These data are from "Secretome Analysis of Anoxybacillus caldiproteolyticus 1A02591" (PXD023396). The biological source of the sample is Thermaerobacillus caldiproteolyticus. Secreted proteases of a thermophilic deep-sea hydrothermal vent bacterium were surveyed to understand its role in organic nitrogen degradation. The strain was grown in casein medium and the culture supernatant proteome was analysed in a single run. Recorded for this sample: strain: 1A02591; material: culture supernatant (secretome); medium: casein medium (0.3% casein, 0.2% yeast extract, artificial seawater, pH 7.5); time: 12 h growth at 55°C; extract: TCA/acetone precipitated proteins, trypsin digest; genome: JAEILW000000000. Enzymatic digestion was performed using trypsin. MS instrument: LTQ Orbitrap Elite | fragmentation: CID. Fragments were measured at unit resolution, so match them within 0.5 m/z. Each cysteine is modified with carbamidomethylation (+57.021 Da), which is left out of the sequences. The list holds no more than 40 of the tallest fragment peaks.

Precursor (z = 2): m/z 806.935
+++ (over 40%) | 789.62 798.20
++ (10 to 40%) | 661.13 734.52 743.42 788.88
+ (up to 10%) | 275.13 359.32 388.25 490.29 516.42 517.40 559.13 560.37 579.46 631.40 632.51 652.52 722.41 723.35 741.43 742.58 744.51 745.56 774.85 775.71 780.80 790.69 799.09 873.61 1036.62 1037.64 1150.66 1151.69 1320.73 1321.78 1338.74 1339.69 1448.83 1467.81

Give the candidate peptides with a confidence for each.
- EYGLNYELDKIKK	0.99

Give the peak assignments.
388.25 y3; 516.42 y4; 631.40 y5; 873.61 y7; 1036.62 y8; 1150.66 y9; 632.51 y10^2; 661.13 y11^2; 742.58 y12^2; 1338.74 b11; 559.13 b5-H2O; 722.41 b6-H2O; 1448.83 b12-H2O; 798.20 parent-H2O^2; 517.40 y4 13C; 1037.64 y8 13C; 1151.69 y9 13C; 1339.69 b11 13C

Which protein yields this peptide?
Arginine--tRNA ligase (argS, A0A7W0BZG5), residues 236 to 248.

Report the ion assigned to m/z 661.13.
Assignment for m/z 661.13: y11^2, i.e. the last 11 residues (GLNYELDKIKK), charge 2+.

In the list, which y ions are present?
y3, y4, y5, y7, y8, y9, y10, y11 and y12.